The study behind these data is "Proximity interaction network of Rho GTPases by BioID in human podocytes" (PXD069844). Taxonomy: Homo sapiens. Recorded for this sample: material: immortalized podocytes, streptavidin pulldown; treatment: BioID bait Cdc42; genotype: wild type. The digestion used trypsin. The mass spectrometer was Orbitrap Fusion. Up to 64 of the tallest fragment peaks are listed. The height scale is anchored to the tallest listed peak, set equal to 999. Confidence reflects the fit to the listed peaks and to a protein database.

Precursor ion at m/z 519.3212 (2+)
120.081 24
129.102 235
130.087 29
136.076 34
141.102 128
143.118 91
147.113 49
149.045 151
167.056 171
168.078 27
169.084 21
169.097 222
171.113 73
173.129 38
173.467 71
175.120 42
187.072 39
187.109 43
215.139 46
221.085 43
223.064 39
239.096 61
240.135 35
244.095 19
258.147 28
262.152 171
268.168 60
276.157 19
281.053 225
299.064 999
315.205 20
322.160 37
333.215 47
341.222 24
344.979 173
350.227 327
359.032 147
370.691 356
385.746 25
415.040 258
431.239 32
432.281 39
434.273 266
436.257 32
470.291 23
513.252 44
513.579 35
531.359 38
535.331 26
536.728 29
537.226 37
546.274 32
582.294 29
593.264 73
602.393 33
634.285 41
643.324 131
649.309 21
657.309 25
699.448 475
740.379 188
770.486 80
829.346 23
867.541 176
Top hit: VAPAPAVVK(cm)K, probability 0.75
Precursor neutral mass: 1036.628 Da
Peak assignments:
  129.10 y1-H2O
  130.09 y1-NH3
  143.12 a2
  147.11 y1
  171.11 b2
  240.14 APA internal
  268.17 b3
  315.21 y2-H2O
  333.22 y2
  350.23 y6^2
  385.75 y7^2
  432.28 y3
  434.27 y8^2
  436.26 b5
  531.36 y4
  535.33 PAPAVV internal
  602.39 y5
  699.45 y6
  770.49 y7
  867.54 y8